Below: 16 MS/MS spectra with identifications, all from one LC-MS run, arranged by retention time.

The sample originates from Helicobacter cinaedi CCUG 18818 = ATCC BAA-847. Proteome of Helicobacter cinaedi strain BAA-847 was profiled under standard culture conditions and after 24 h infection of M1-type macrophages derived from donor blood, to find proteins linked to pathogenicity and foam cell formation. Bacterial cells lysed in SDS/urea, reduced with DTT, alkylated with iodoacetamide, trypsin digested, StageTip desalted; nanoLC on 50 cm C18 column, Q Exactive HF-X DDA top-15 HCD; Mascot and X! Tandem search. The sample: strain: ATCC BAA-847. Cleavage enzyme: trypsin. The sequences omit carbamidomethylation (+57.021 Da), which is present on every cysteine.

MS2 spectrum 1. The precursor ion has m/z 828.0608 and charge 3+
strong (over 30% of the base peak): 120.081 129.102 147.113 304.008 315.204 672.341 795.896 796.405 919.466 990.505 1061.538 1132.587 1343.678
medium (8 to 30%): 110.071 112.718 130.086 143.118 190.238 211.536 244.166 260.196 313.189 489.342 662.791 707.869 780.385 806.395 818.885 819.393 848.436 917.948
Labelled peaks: 110.071 is H immonium, 120.081 is F immonium, 129.102 is y1-18, 130.086 is y1-17, 143.118 is a2, 147.113 is y1, 315.204 is y3, 672.341 is y14^2, 707.869 is y15^2, 806.395 is precursor-64^3, 848.436 is y8, 919.466 is y9, 990.505 is y10, 1061.538 is y11, 1132.587 is y12, 1343.678 is y14
Proposed sequence: GLFSNEAGM(ox)GSAPNAAAAAHTSHPAK at M+1 (0.90)
Modified residues: oxidation on M9
Theoretical neutral mass: 2480.1503 Da
Matched intensity: 57%
Neutral mass: 2481.161 Da (M+1 peak)

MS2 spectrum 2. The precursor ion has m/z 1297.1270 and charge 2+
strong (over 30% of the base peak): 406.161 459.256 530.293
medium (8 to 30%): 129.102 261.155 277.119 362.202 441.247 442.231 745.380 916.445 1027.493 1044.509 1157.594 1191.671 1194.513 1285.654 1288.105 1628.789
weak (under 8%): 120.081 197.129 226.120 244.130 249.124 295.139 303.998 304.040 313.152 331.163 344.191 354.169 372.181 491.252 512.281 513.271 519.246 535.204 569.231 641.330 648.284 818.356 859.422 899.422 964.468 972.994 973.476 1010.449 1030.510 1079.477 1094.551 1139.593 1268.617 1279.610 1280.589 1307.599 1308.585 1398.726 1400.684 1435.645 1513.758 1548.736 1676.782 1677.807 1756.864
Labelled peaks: 120.081 is F immonium, 129.102 is y1-18, 244.130 is y2-17, 249.124 is a2, 261.155 is y2, 277.119 is b2, 295.139 is int PTN-18, 313.152 is int PTN, 344.191 is y3-18, 362.202 is y3, 406.161 is b3, 441.247 is y4-18, 442.231 is y4-17, 459.256 is y4, 491.252 is a4, 512.281 is y5-18, 513.271 is y5-17, 519.246 is b4, 530.293 is y5, 641.330 is y6-17, 648.284 is b5, 745.380 is y7, 818.356 is b7-18, 859.422 is y8, 899.422 is y9-17, 916.445 is y9, 964.468 is b8, 972.994 is y18^2, 1027.493 is y10-17, 1044.509 is y10, 1079.477 is b9, 1139.593 is y11-18, 1157.594 is y11, 1194.513 is b10, 1268.617 is y12-17, 1279.610 is a11, 1285.654 is y12, 1288.105 is precursor-17^2, 1307.599 is b11, 1398.726 is y13, 1435.645 is b12, 1513.758 is y14, 1548.736 is b13, 1628.789 is y15, 1676.782 is b14, 1756.864 is y16
Proposed sequence: FEEIESTKDDLQIQGNSQAPTNK at M+1 (0.99)
Modified residues: none
Theoretical neutral mass: 2591.2351 Da
Matched intensity: 86%
Neutral mass: 2592.239 Da (M+1 peak)

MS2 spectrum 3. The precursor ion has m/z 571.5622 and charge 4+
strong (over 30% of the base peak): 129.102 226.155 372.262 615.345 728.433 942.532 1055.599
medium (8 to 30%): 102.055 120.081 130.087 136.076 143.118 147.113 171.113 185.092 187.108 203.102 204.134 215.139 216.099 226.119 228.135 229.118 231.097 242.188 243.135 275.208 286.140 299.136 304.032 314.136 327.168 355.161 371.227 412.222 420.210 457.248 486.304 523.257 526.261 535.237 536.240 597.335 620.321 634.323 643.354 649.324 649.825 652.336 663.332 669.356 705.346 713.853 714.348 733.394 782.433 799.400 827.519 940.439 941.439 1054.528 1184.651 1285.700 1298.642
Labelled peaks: 102.055 is E immonium, 129.102 is y1-18, 130.087 is y1-17, 147.113 is y1, 242.188 is b2, 275.208 is y2, 299.136 is int PSN, 314.136 is int EPS, 371.227 is b3, 372.262 is y3, 412.222 is int PSNL, 486.304 is y4, 526.261 is int PSNLN, 597.335 is y5-18, 615.345 is y5, 643.354 is y11^2, 652.336 is b6-17, 669.356 is b6, 728.433 is y6, 782.433 is b7, 942.532 is y8, 1055.599 is y9, 1184.651 is y10, 1285.700 is y11
Proposed sequence: IKEPSNLNTTELDVIENPKK at M+1 (0.99)
Modified residues: none
Theoretical neutral mass: 2281.2165 Da
Matched intensity: 51%
Neutral mass: 2282.220 Da (M+1 peak)

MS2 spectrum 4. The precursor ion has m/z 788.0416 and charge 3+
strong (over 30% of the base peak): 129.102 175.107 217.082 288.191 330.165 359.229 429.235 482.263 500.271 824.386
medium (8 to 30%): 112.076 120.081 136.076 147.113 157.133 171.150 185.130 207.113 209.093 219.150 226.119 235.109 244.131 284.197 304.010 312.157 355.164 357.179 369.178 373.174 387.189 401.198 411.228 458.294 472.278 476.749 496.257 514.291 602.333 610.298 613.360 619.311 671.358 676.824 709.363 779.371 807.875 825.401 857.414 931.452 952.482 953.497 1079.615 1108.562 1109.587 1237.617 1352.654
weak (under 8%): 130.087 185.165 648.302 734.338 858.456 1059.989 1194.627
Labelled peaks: 120.081 is F immonium, 136.076 is Y immonium, 226.119 is b2-18, 244.131 is b2, 355.164 is b3-18, 373.174 is b3, 476.749 is y8^2, 496.257 is y4, 610.298 is y5, 619.311 is y11^2, 648.302 is b5, 676.824 is y12^2, 709.363 is y6, 734.338 is y13^2, 807.875 is y14^2, 824.386 is y7, 857.414 is y15^2, 952.482 is y8, 1108.562 is y10, 1237.617 is y11, 1352.654 is y12
Proposed sequence: DKEQFVFDN(deam)EGVKDVNSAYR at M+1 (0.90)
Modified residues: deamidation on N9
Theoretical neutral mass: 2360.0921 Da
Matched intensity: 26%
Neutral mass: 2361.103 Da (M+1 peak)

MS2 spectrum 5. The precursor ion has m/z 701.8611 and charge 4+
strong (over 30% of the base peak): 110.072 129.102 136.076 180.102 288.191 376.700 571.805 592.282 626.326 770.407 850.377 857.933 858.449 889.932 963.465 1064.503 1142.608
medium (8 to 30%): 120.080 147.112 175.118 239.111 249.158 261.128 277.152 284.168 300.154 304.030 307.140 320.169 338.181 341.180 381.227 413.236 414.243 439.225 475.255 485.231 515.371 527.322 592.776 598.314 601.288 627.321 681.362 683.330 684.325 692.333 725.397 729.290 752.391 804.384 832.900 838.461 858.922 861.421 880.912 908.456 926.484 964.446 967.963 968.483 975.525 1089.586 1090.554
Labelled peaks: 110.072 is H immonium, 129.102 is y1-18, 147.112 is y1, 284.168 is y2, 381.227 is y3, 485.231 is b5, 598.314 is b6, 626.326 is y6, 681.362 is b7-18, 725.397 is y7, 752.391 is b8-18, 770.407 is b8, 804.384 is y15^2, 832.900 is y16^2, 838.461 is y8, 857.933 is y18-64^2, 861.421 is y17^2, 880.912 is y18-18^2, 889.932 is y18^2, 926.484 is b10, 967.963 is y20^2, 975.525 is y9, 1089.586 is y10
Proposed sequence: QEGAVITAVGVGGGGSNM(ox)INHLVGTSPHK at M+1 (0.99)
Modified residues: oxidation on M18
Theoretical neutral mass: 2802.4083 Da
Matched intensity: 36%
Neutral mass: 2803.415 Da (M+1 peak)

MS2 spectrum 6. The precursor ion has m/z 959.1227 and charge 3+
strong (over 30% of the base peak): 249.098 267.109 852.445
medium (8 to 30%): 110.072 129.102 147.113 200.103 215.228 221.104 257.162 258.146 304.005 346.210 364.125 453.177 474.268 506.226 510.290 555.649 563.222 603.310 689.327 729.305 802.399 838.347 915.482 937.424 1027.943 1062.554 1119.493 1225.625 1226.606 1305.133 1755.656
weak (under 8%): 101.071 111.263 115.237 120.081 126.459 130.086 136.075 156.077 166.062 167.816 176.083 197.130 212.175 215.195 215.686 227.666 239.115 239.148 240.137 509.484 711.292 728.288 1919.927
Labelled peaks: 101.071 is Q immonium, 110.072 is H immonium, 120.081 is F immonium, 129.102 is y1-18, 130.086 is y1-17, 136.075 is Y immonium, 147.113 is y1, 200.103 is int AQ, 239.115 is a2, 249.098 is b2-18, 257.162 is y2-18, 258.146 is y2-17, 267.109 is b2, 346.210 is y3, 364.125 is b3-18, 453.177 is b4, 474.268 is y4, 563.222 is b5-18, 603.310 is y5, 728.288 is b6, 802.399 is y7, 838.347 is b7-18, 915.482 is y8, 937.424 is b8-18, 1062.554 is y9, 1225.625 is y10, 1919.927 is y16
Proposed sequence: EHN(deam)AQFQVITNDNHYFIAQEQAQK at M+1 (0.90)
Modified residues: deamidation on N3
Theoretical neutral mass: 2873.3369 Da
Matched intensity: 54%
Neutral mass: 2874.346 Da (M+1 peak)

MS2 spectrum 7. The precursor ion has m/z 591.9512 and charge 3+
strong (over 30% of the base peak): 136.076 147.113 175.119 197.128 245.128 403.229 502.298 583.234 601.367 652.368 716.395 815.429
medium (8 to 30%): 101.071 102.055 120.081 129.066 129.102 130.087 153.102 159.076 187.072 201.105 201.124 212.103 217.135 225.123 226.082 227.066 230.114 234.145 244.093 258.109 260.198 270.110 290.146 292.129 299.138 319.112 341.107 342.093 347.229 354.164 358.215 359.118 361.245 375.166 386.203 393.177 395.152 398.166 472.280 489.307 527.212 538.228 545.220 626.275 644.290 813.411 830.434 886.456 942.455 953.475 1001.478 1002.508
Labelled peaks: 101.071 is Q immonium, 102.055 is E immonium, 129.102 is y1-18, 130.087 is y1-17, 136.076 is Y immonium, 147.113 is y1, 159.076 is a2, 187.072 is b2, 260.198 is y2, 270.110 is b3-18, 361.245 is y3, 375.166 is int YQT-18, 393.177 is int YQT, 398.166 is b4-18, 472.280 is y4-17, 489.307 is y4, 527.212 is b5-18, 545.220 is b5, 626.275 is b6-18, 644.290 is b6, 652.368 is y5, 815.429 is y6
Proposed sequence: DATQEVQDAYYQTIK at M+1 (0.99)
Modified residues: none
Theoretical neutral mass: 1771.8265 Da
Matched intensity: 35%
Neutral mass: 1772.832 Da (M+1 peak)

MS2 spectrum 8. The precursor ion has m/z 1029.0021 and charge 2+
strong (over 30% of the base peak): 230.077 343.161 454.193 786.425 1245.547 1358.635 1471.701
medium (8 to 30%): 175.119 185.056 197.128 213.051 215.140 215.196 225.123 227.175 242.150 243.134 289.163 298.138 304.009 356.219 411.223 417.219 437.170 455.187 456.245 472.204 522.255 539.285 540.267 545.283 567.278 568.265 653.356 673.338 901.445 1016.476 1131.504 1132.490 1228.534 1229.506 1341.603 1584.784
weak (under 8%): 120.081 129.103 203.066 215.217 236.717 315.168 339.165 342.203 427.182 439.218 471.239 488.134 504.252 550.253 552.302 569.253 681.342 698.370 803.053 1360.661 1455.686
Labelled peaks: 175.119 is y1, 215.140 is a2, 225.123 is b2-18, 227.175 is int IL, 230.077 is int ND, 242.150 is int LQ, 243.134 is b2, 289.163 is y2, 339.165 is b3-18, 342.203 is int DIL, 343.161 is int LND, 417.219 is y3, 454.193 is b4-18, 456.245 is int LNDI, 472.204 is b4, 545.283 is y4, 567.278 is b5-18, 568.265 is b5-17, 673.338 is y5, 681.342 is b6-17, 698.370 is b6, 786.425 is y6, 901.445 is y7, 1016.476 is y8, 1131.504 is y9, 1228.534 is y10-17, 1245.547 is y10, 1341.603 is y11-17, 1358.635 is y11, 1471.701 is y12, 1584.784 is y13
Proposed sequence: ELNDILINDDDLQQQNR at M+1 (0.99)
Modified residues: none
Theoretical neutral mass: 2054.9869 Da
Matched intensity: 70%
Neutral mass: 2055.990 Da (M+1 peak)

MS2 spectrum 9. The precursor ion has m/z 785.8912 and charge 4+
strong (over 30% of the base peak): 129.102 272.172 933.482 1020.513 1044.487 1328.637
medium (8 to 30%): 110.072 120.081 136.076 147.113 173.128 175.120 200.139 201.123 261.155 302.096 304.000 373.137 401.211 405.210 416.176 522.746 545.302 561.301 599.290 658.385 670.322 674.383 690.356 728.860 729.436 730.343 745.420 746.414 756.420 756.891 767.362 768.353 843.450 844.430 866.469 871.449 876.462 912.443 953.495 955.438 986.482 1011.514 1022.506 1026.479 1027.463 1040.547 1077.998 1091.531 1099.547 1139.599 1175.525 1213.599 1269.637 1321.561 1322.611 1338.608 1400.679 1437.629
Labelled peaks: 110.072 is H immonium, 129.102 is y1-18, 136.076 is Y immonium, 147.113 is y1, 405.210 is y4, 522.746 is y10^2, 599.290 is y6, 670.322 is y7, 730.343 is b8, 767.362 is y14-17^2, 843.450 is b9, 955.438 is y18^2, 1011.514 is b11-18, 1026.479 is y10-18, 1027.463 is y10-17, 1044.487 is y10, 1175.525 is y11, 1321.561 is y12-17, 1338.608 is y12
Proposed sequence: MKEVGGGAIVSLSSTGNLVYMPNYAGHGNSK at M+2 (0.90)
Modified residues: none
Theoretical neutral mass: 3137.5274 Da
Matched intensity: 37%
Neutral mass: 3139.536 Da (M+2 peak)

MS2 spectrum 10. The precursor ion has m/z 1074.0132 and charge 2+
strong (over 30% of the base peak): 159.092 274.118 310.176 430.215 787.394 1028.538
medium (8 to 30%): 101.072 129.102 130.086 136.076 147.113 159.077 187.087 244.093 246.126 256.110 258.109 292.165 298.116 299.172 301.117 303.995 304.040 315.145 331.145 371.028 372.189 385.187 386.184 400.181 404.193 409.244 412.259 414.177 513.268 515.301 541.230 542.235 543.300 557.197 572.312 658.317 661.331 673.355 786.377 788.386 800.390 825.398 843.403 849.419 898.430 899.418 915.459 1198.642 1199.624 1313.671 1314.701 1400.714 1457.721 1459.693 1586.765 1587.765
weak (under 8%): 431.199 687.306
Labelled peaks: 101.072 is Q immonium, 129.102 is y1-18, 130.086 is y1-17, 136.076 is Y immonium, 147.113 is y1, 159.077 is b2, 159.092 is W immonium, 246.126 is int SW-28, 256.110 is int SW-18, 258.109 is int QE, 274.118 is int SW, 292.165 is y2-18, 310.176 is y2, 315.145 is int WQ, 409.244 is y3, 414.177 is b4-18, 542.235 is b5-18, 572.312 is y4, 673.355 is y5, 787.394 is y6, 898.430 is y7-17, 915.459 is y7, 1028.538 is y8, 1198.642 is y10, 1313.671 is y11, 1400.714 is y12, 1457.721 is y13, 1586.765 is y14, 1587.765 is y14 M+1
Proposed sequence: SASWQEGSN(deam)GILQNTYVYK at M+1 (0.90)
Modified residues: deamidation on N9
Theoretical neutral mass: 2145.0015 Da
Matched intensity: 59%
Neutral mass: 2146.012 Da (M+1 peak)

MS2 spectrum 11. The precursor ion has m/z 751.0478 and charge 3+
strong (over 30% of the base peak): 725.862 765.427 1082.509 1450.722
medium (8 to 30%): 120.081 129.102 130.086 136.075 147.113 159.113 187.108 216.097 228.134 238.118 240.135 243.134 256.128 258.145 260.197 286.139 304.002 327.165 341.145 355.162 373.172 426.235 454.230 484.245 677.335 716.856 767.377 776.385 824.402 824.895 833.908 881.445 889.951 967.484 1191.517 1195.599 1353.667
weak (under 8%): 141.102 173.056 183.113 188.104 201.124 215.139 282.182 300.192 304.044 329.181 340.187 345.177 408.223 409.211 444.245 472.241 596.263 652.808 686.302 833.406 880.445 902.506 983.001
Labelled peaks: 129.102 is y1-18, 130.086 is y1-17, 136.075 is Y immonium, 147.113 is y1, 159.113 is int SV-28, 173.056 is b2, 183.113 is int IS-18, 187.108 is int SV, 188.104 is int NT-28, 201.124 is int IS, 215.139 is int TI, 216.097 is int NT, 228.134 is int LN, 238.118 is int TPG-18, 243.134 is int EI, 256.128 is int TPG, 258.145 is a3, 260.197 is y2, 282.182 is int ISV-18, 286.139 is b3, 300.192 is int ISV, 329.181 is int LNT, 345.177 is a4, 355.162 is b4-18, 373.172 is b4, 426.235 is int LNTP, 444.245 is a5, 454.230 is b5-18, 472.241 is b5, 484.245 is y8^2, 677.335 is y12^2, 716.856 is y13-18^2, 725.862 is y13^2, 765.427 is y6, 767.377 is y14-18^2, 776.385 is y14^2, 824.402 is y15-18^2, 824.895 is y15-17^2, 833.406 is y15^2, 833.908 is y15^2 M+1, 880.445 is y7, 881.445 is y16-17^2, 889.951 is y16^2, 967.484 is y8, 983.001 is y18^2, 1082.509 is y9, 1195.599 is y10, 1353.667 is y12, 1450.722 is y13
Proposed sequence: N(deam)GISVLNTPGTIDSDYRGEIK at M+1 (0.90)
Modified residues: deamidation on N1
Theoretical neutral mass: 2249.1176 Da
Matched intensity: 86%
Neutral mass: 2250.122 Da (M+1 peak)

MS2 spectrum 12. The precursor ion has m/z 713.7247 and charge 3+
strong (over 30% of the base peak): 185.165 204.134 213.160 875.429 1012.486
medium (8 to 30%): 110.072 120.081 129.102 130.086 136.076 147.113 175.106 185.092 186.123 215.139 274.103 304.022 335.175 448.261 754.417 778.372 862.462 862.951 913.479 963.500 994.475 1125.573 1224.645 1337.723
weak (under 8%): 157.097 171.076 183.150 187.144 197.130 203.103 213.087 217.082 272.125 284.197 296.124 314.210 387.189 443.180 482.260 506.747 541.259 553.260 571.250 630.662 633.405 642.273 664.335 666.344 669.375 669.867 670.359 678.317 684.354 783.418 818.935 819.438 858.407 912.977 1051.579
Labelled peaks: 110.072 is H immonium, 129.102 is y1-18, 130.086 is y1-17, 147.113 is y1, 175.106 is int TT-28, 185.092 is int TT-18, 185.165 is a2, 186.123 is y2-18, 187.144 is int LT-28, 197.130 is int LT-18, 203.103 is int TT, 204.134 is y2, 213.160 is b2, 215.139 is int LT, 217.082 is int SE, 274.103 is int SEG, 284.197 is int GLL, 314.210 is b3, 335.175 is y3, 387.189 is int SEGL, 448.261 is y4, 506.747 is y9^2, 541.259 is int PNSEL, 664.335 is y6, 669.375 is y12^2, 754.417 is y14^2, 778.372 is y7, 783.418 is b8-18, 818.935 is y15^2, 819.438 is y15^2 M+1, 858.407 is y8-17, 862.462 is y16^2, 875.429 is y8, 912.977 is y17^2, 913.479 is y17^2 M+1, 963.500 is y18^2, 994.475 is y9-18, 1012.486 is y9, 1125.573 is y10, 1224.645 is y11, 1337.723 is y12
Proposed sequence: VLTTSEGLLVLHPNSELMGK at M+1 (0.99)
Modified residues: none
Theoretical neutral mass: 2137.1453 Da
Matched intensity: 80%
Neutral mass: 2138.152 Da (M+1 peak)

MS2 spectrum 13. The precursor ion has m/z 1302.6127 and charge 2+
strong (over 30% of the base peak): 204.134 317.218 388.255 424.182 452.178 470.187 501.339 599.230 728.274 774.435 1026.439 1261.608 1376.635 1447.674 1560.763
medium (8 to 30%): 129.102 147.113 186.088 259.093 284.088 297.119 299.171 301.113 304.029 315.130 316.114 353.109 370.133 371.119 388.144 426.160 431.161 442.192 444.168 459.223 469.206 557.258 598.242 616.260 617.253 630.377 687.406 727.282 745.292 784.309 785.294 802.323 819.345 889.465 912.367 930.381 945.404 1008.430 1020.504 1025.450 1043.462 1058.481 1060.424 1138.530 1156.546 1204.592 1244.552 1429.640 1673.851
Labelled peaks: 129.102 is y1-18, 147.113 is y1, 186.088 is b2, 204.134 is y2, 259.093 is int EE, 284.088 is b3-17, 297.119 is int EGQ-18, 299.171 is int GQI, 301.113 is b3, 315.130 is int EGQ, 316.114 is int EEG, 317.218 is y3, 370.133 is b4-18, 371.119 is b4-17, 388.144 is b4, 388.255 is y4, 431.161 is int PSMD, 469.206 is b5-18, 470.187 is b5-17, 501.339 is y5, 598.242 is b6-18, 599.230 is b6-17, 616.260 is b6, 630.377 is y6, 687.406 is y7, 727.282 is b7-18, 728.274 is b7-17, 745.292 is b7, 774.435 is y8, 784.309 is b8-18, 785.294 is b8-17, 802.323 is b8, 889.465 is y9, 912.367 is b9-18, 930.381 is b9, 1020.504 is y10, 1025.450 is b10-18, 1026.439 is b10-17, 1043.462 is b10, 1138.530 is b11-18, 1156.546 is b11, 1204.592 is y12, 1261.608 is y13, 1376.635 is y14, 1447.674 is y15, 1560.763 is y16, 1673.851 is y17
Proposed sequence: QGDSVEEGQIIADGPSMDSGELALGK at M+1 (0.99)
Modified residues: none
Theoretical neutral mass: 2602.2068 Da
Matched intensity: 79%
Neutral mass: 2603.211 Da (M+1 peak)

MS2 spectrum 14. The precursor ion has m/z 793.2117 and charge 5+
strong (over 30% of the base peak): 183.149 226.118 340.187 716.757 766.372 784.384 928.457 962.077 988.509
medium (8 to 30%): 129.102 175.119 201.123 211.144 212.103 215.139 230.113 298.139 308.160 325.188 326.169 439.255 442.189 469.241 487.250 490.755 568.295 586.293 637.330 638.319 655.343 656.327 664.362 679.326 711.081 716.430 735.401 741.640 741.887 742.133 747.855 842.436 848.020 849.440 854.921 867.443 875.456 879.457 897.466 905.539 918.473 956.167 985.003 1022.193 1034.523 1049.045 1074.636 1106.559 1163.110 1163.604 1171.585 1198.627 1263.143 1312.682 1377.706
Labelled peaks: 175.119 is y1, 183.149 is int PL-28, 201.123 is int IS, 211.144 is int PL, 212.103 is b2-18, 215.139 is int TI, 226.118 is int GPA, 230.113 is b2, 298.139 is int PAE, 325.188 is b3-18, 326.169 is b3-17, 340.187 is int PLE, 439.255 is int PLEV, 469.241 is b5-18, 487.250 is b5, 568.295 is int PLEVE, 586.293 is y11^2, 637.330 is b7-18, 638.319 is b7-17, 655.343 is b7, 664.362 is y6, 679.326 is y13^2, 735.401 is y7, 747.855 is y14^2, 766.372 is b8-18, 784.384 is b8, 842.436 is y23^3, 849.440 is y8, 854.921 is y16^2, 875.456 is y24^3, 879.457 is b9-18, 897.466 is b9, 918.473 is y25^3, 928.457 is y17^2, 956.167 is y26^3, 985.003 is y18^2, 988.509 is y27^3, 1022.193 is y28^3, 1034.523 is y10, 1049.045 is y19^2, 1106.559 is y20^2, 1163.110 is y21^2, 1163.604 is y21^2 M+1, 1171.585 is y11, 1198.627 is y22^2, 1263.143 is y23^2, 1312.682 is y24^2
Proposed sequence: QTISGPAEITPLEVEALDKIFTLHADHGQNASTTTVR at M+1 (0.99)
Modified residues: none
Theoretical neutral mass: 3960.0229 Da
Matched intensity: 77%
Neutral mass: 3961.022 Da (M+1 peak)

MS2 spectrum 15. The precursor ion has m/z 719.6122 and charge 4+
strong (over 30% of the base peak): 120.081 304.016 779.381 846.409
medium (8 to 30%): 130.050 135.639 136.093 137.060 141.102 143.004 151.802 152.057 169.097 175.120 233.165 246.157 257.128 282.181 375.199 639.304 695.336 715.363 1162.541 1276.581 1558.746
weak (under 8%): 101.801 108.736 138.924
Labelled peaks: 120.081 is F immonium, 141.102 is int AP-28, 169.097 is int AP, 175.120 is y1, 246.157 is y2, 282.181 is int PAL, 375.199 is y3, 639.304 is b7-18, 695.336 is y12^2, 715.363 is y6, 779.381 is y14^2, 846.409 is y7, 1276.581 is y11
Proposed sequence: ESALANALLESFAPALDSIDMPKDEAR at M+1 (0.90)
Modified residues: none
Theoretical neutral mass: 2873.4117 Da
Matched intensity: 57%
Neutral mass: 2874.420 Da (M+1 peak)

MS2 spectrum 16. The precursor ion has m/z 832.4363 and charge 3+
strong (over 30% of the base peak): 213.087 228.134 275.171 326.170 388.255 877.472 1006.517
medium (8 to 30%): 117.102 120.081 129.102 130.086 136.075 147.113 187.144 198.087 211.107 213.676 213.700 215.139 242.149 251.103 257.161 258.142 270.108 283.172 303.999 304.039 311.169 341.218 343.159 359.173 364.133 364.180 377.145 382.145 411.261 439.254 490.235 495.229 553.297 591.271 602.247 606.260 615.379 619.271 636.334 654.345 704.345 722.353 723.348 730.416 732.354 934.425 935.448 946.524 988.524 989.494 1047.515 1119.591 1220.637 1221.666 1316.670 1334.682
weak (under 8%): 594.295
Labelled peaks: 120.081 is F immonium, 129.102 is y1-18, 130.086 is y1-17, 136.075 is Y immonium, 147.113 is y1, 187.144 is int TL-28, 211.107 is b2-17, 213.087 is int PD, 215.139 is int TL, 228.134 is b2, 242.149 is int IQ, 251.103 is int SY, 257.161 is y2-18, 258.142 is y2-17, 275.171 is y2, 326.170 is int LPD, 341.218 is int LLN, 343.159 is int DNL, 359.173 is b3, 364.133 is int MSY-18, 377.145 is int FDN, 382.145 is int MSY, 388.255 is y3, 439.254 is int LPDL, 495.229 is int MSYL, 553.297 is int PDLLN, 615.379 is y5, 654.345 is int PDLLNT, 704.345 is b6-18, 722.353 is b6, 730.416 is y6, 877.472 is y7, 934.425 is b8, 989.494 is y8-17, 1006.517 is y8, 1047.515 is b9, 1119.591 is y9, 1220.637 is y10, 1316.670 is y11-18, 1334.682 is y11
Proposed sequence: VQMSYLPDLLNTLEFDNLIQK at M+1 (0.99)
Modified residues: none
Theoretical neutral mass: 2493.2825 Da
Matched intensity: 77%
Neutral mass: 2494.287 Da (M+1 peak)